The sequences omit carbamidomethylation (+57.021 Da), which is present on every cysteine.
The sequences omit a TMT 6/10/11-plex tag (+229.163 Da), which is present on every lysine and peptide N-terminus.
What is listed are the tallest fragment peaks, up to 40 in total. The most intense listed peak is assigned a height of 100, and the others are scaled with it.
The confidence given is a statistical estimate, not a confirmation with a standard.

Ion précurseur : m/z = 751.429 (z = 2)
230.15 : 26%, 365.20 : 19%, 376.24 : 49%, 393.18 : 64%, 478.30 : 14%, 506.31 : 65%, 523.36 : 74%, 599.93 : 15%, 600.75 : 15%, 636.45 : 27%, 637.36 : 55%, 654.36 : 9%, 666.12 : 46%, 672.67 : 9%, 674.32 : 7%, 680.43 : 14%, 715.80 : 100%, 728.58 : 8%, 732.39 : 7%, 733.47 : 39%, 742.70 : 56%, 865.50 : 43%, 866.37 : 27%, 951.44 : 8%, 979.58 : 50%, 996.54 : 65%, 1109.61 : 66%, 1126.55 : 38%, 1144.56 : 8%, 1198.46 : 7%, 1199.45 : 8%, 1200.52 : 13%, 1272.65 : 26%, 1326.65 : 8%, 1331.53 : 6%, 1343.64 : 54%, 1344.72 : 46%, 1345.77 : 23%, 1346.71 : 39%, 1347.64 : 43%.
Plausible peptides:
#1 YLMDNLFK | 0.99
Monoisotopic mass: 1500.8416 Da | Intensity explained: 57% | Bond coverage: 6 of 7 | Observed mass: 1500.843 Da | Residues the ladder does not order: D4-N5
Fragment annotation:
230.15 : 26% ?, 365.20 : 19% a1, 376.24 : 49% y1, 393.18 : 64% b1, 478.30 : 14% a2, 506.31 : 65% b2, 523.36 : 74% y2, 599.93 : 15% ?, 600.75 : 15% ?, 636.45 : 27% y3, 637.36 : 55% b3, 654.36 : 9% ?, 666.12 : 46% ?, 672.67 : 9% ?, 674.32 : 7% ?, 680.43 : 14% ?, 715.80 : 100% ?, 728.58 : 8% ?, 732.39 : 7% y4-H2O, 733.47 : 39% y4-NH3, 742.70 : 56% p-H2O^2+, 865.50 : 43% y5, 866.37 : 27% ?, 951.44 : 8% a6, 979.58 : 50% b6, 996.54 : 65% y6, 1109.61 : 66% y7, 1126.55 : 38% b7, 1144.56 : 8% ?, 1198.46 : 7% ?, 1199.45 : 8% ?, 1200.52 : 13% ?, 1272.65 : 26% ?, 1326.65 : 8% ?, 1331.53 : 6% ?, 1343.64 : 54% ?, 1344.72 : 46% ?, 1345.77 : 23% ?, 1346.71 : 39% ?, 1347.64 : 43% ?.

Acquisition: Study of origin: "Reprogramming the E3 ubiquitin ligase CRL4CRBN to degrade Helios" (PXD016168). The sample material stems from Homo sapiens. The sample: run type: fraction series; strain: Jurkat; material: cells; health: T-cell acute lymphoblastic leukemia cell line; time: 4 hours; tmt channels: vehicle (DMSO) x3, ALV1 1 µM, ALV2 1 µM; fraction: 3. enzyme=trypsin. For these measurements the instrument was Orbitrap Fusion Lumos and fragmentation was done by CID. The fragment scans are low resolution (about ±0.5 m/z).